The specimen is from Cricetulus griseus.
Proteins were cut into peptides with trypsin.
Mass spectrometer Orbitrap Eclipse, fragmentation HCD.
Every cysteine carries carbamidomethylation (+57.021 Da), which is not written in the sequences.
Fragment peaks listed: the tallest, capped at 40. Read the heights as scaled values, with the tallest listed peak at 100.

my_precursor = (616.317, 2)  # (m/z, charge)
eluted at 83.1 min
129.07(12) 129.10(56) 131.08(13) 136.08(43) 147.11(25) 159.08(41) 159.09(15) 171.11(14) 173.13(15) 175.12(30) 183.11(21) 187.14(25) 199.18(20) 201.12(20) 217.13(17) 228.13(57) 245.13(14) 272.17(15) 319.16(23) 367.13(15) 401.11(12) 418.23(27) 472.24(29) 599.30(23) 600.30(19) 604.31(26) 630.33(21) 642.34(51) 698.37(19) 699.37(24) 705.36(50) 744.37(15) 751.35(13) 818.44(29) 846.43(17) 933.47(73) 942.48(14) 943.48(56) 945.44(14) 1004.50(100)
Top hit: AGVADLTWVGDK
Estimated confidence: very strong
Not ruled out: none close
PTMs: none | Backbone bonds with an ion: 9 of 11 | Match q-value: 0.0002 | Observed mass: 1230.619 Da | Termini: one end was not made by the enzyme | Order not shown by the fragments: A1-G2, G10-D11
Ions assigned: y1 at 147.11, y3 at 319.16, y4 at 418.23, y5 at 604.31, y6 at 705.36, y7 at 818.44, y8 at 933.47, y9 at 1004.50, b2 at 129.07, b3 at 228.13, y1-H2O at 129.10, W immonium at 159.09